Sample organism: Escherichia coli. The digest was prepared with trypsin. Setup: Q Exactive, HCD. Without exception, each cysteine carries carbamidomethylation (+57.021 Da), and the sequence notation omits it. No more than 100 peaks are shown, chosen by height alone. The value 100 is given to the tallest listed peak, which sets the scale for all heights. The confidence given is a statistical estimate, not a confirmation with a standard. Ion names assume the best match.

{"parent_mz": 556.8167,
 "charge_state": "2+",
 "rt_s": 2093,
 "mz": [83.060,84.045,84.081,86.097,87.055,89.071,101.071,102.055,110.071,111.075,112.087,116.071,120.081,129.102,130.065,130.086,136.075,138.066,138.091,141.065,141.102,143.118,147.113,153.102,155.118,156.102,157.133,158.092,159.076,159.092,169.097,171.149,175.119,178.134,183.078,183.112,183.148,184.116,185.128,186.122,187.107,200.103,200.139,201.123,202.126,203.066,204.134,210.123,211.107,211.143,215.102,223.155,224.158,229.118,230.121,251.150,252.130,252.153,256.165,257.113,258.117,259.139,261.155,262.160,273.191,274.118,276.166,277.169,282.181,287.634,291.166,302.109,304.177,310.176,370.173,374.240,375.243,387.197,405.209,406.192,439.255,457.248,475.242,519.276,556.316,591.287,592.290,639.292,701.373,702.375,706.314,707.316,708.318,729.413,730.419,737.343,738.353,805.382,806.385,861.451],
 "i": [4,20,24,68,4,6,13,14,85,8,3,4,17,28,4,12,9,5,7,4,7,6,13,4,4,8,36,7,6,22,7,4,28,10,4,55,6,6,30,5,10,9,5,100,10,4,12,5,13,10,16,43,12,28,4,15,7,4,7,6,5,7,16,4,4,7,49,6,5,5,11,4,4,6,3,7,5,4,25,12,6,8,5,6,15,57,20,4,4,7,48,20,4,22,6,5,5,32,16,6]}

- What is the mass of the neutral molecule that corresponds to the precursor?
  1111.619 Da, which is the difference m/z − 1.00728 multiplied by 2.

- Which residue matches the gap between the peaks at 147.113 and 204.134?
  The spacing comes out at 57.021. That corresponds to glycine (G), residue mass 57.021.

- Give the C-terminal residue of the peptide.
  The residue is lysine (K).

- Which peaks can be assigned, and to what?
  84.045 Imm-Q-NH3, 84.081 Imm-K-NH3, 86.097 Imm-L/I, 101.071 Imm-Q, 129.102 y1-H2O, 130.086 y1-NH3, 147.113 y1, 157.133 a2, 185.128 b2, 186.122 y2-H2O, 187.107 y2-NH3, 204.134 y2, 256.165 b3, 291.166 y3, 406.192 y4, 519.276 y5, 729.413 y7, 730.419 y7 13C

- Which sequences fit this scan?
  ALAQPLIDSGK
ID confidence: 0.99

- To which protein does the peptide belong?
  2,4-dienoyl-CoA reductase [(2E)-enoyl-CoA-producing] (fadH, P42593), residues 632 to 642.